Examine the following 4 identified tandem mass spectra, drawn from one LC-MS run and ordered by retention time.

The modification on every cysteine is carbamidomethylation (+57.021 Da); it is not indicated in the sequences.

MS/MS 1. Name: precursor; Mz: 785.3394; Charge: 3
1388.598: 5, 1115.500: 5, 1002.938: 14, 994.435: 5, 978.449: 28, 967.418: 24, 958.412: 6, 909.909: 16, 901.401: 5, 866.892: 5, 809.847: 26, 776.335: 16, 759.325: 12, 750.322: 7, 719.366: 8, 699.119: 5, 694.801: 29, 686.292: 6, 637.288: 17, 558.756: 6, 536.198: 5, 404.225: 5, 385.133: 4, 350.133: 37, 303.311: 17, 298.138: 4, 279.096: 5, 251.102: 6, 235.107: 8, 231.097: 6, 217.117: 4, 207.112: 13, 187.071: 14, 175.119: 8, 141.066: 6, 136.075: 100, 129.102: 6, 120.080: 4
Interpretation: ADYADSLTEN(+0.98)GTHGSDSVESAAR (0.98)
Molecular formula: C94H144N28O43
Calculated mass: 2352.9942 Da
Error: +0.9 ppm
Backbone bonds with an ion: 13 of 22
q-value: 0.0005
Matched peaks:
mz,ion
175.119,y1
404.225,y4
719.366,y7
978.449,y10
1115.500,y11
637.288,y13^2
1388.598,y14
694.801,y14^2
759.325,y15^2
809.847,y16^2
909.909,y18^2
967.418,y19^2
1002.938,y20^2
187.071,b2
350.133,b3
536.198,b5
686.292,y14-17^2
750.322,y15-18^2
901.401,y18-17^2
958.412,y19-18^2
994.435,y20-17^2
207.112,int YA-28
231.097,int TE
235.107,int YA
251.102,int DY-28
279.096,int DY
136.075,imm. Y

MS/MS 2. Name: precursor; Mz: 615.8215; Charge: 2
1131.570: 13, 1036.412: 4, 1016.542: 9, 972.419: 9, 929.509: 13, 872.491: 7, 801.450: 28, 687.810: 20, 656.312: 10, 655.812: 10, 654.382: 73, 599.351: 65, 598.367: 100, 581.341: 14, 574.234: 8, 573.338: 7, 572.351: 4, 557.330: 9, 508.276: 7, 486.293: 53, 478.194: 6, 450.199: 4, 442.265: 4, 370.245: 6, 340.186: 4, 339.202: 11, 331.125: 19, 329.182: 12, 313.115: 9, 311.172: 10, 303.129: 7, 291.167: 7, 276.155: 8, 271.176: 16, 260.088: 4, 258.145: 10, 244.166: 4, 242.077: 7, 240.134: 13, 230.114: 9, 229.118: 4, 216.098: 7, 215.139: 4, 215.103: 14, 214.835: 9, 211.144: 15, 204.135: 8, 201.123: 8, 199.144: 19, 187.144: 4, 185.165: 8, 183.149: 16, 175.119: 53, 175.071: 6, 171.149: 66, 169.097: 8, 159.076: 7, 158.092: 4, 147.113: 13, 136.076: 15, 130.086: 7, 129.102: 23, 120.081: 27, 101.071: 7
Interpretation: VN(+0.98)SGAFPAPIEK (0.99)
Molecular formula: C56H87N13O18
Calculated mass: 1229.6292 Da
Error: -0.6 ppm
Backbone bonds with an ion: 10 of 11
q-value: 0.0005
Matched peaks:
mz,ion
147.113,y1
276.155,y2
486.293,y4
557.330,y5
654.382,y6
801.450,y7
872.491,y8
929.509,y9
1016.542,y10
1131.570,y11
215.103,b2
129.102,y1-18
130.086,y1-17
258.145,y2-18
216.098,int SGA
242.077,int N(+0.98)SG-18
260.088,int N(+0.98)SG
331.125,int N(+0.98)SGA
340.186,int PIE
508.276,int PAPIE
120.081,imm. F

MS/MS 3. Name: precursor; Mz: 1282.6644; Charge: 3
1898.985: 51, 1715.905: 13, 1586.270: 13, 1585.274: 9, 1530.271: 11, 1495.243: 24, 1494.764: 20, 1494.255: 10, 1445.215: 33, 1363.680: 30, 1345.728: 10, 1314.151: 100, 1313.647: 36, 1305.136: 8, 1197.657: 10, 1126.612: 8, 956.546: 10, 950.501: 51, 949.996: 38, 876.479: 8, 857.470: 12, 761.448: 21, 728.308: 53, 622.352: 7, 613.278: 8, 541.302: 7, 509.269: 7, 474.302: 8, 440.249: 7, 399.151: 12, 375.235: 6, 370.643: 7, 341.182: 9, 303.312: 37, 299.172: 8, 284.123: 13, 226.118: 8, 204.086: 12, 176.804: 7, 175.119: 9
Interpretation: VGSITSIQAVYVPADDLTDPSPATTFAHLDSTVVLSR isolated at M+2 (0.90)
Molecular formula: C170H271N43O58
Calculated mass: 3842.9578 Da
Backbone bonds with an ion: 11 of 36
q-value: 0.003
Matched peaks:
mz,ion
175.119,y1
375.235,y3
474.302,y4
761.448,y7
876.479,y8
1126.612,y10
1197.657,y11
1898.985,y18
949.996,y18^2
1313.647,y25^2
1494.255,y28^2
857.470,b9
956.546,b10
1305.136,y25-17^2
1585.274,y30-17^2
226.118,b3-18
440.249,b5-18
284.123,int PAD
299.172,int QAV
399.151,int PADD
613.278,int PADDLT
950.501,y18^2 M+1
1314.151,y25^2 M+1
1494.764,y28^2 M+1

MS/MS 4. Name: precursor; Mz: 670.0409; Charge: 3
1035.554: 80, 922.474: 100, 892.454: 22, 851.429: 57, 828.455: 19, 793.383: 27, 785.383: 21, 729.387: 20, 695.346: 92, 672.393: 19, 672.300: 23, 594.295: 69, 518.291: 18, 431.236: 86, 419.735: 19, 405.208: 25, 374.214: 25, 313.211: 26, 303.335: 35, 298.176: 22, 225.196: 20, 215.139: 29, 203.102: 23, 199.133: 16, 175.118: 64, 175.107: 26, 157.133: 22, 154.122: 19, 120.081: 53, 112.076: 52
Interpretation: TTLTAAITTVLAK(+27.99)TYGGAAR (0.90)
Molecular formula: C88H150N24O29
Calculated mass: 2007.1001 Da
Error: +0.4 ppm
Backbone bonds with an ion: 10 of 19
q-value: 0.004
Matched peaks:
mz,ion
175.118,y1
374.214,y4
431.236,y5
594.295,y6
695.346,y7
851.429,y8
922.474,y9
1035.554,y10
203.102,b2
672.393,b7
298.176,b3-18
175.107,a2
215.139,int TL

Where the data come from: Peptides were generated by digestion with trypsin. MS used: Q Exactive HF.